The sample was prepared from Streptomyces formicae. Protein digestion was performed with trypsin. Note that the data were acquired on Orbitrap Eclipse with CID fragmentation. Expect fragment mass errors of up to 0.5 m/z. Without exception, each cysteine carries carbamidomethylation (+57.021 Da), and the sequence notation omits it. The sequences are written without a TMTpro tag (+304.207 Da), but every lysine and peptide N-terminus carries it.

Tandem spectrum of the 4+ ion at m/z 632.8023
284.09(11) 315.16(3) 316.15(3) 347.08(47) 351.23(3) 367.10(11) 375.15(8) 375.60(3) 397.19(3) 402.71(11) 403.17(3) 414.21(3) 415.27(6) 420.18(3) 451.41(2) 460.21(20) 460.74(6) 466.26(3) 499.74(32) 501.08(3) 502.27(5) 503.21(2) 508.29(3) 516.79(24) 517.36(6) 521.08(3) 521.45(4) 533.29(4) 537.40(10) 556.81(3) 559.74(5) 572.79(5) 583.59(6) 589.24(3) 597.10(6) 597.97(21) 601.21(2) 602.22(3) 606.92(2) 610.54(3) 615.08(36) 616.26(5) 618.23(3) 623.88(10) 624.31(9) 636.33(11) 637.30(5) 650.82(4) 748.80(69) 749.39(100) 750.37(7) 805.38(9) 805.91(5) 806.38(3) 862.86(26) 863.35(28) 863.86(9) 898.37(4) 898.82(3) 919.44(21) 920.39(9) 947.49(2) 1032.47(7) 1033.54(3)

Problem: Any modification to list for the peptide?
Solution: None to report.

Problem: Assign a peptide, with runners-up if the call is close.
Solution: DTDPADLPDTAAYEPPDHQR (confident)

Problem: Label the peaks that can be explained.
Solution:
- 375.15: y(6)++
- 402.71: b(5)++
- 420.18: b(1)+
- 460.21: b(6)++
- 499.74: y(13)+++
- 516.79: b(7)++
- 537.40: y(14)+++ or y(4)-H2O+
- 636.33: b(3)+
- 637.30: b(3)+ isotope
- 748.80: y(13)++
- 749.39: y(6)+
- 750.37: y(6)+ isotope
- 805.38: y(14)++
- 863.35: y(15)++
- 919.44: b(6)+
- 920.39: b(6)+ isotope
- 1032.47: b(7)+
- 1033.54: b(7)+ isotope